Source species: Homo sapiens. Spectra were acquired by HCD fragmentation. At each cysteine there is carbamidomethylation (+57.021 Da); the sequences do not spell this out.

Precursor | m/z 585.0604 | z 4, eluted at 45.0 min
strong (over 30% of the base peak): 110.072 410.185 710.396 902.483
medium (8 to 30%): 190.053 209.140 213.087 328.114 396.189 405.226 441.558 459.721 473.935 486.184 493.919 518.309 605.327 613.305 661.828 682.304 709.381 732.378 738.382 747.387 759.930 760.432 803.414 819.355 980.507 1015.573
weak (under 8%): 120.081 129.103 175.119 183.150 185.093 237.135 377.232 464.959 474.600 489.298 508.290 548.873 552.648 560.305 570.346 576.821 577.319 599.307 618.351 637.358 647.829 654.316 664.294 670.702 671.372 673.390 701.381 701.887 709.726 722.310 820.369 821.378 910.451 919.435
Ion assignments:
mz,ion
710.40,y12++
410.19,b8++
902.48,y7
110.07,imm H
803.41,y6
682.30,b7
661.83,b13++
605.33,y10++
1015.57,y8
518.31,int(PLGHI)
819.36,b8
747.39,y20+++
459.72,b9++
213.09,b2
760.43,y13++ isotope
405.23,int(PLGH)
328.11,b3
209.14,int(VH-CO)
732.38,y5
486.18,b5
473.94,y12+++
441.56,b13+++
980.51,b19-NH3++
759.93,y13++
577.32,y9++ isotope
576.82,y9++
237.14,int(VH)
508.29,y8++
664.29,b7-H2O
552.65,y14+++
175.12,y1
701.89,y12-NH3++
489.30,y3
185.09,a2
701.38,y12-H2O++
670.70,y18+++
Proposed peptide: PDDTGPVHVPLGHIVANEKWR
Confidence: secure
Modified residues: none; Formula: C105H161N31O30; Precursor error: +4.2 ppm; Intensity explained: 76%; Bond coverage: 15 of 20; Protein match: Fanconi anemia core complex-associated protein 24 (FAAP24, Q9BTP7); Location: 6-26; Stretches of unproven order: T4-G5, P6-V7, P10-L11, N17-E18, K19-W20